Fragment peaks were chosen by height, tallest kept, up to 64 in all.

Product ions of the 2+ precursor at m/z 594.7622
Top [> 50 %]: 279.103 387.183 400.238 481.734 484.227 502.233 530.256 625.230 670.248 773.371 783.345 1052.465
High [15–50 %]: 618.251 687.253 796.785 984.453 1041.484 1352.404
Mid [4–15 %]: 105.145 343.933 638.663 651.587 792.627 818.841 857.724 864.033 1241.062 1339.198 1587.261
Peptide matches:
1) M[+15.9949]GPNIY[+79.9663]ELR, probability 0.90
PTMs: oxidation on M1 and phosphorylation on Y6; Precursor error: +4.4 ppm; Bonds covered: 3 of 8; Order taken from the database: P3-N4, I5-R9
Marked peaks: {"484.227": "y7-NH3 2+", "387.183": "y5 2+", "773.371": "y5", "984.453": "y7", "1041.484": "y8"}

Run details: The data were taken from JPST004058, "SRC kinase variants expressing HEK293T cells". The material is from Homo sapiens. The sample: strain: HEK293T; material: cell lysate; extract: TiO2 phosphopeptide enrichment. enzyme=trypsin.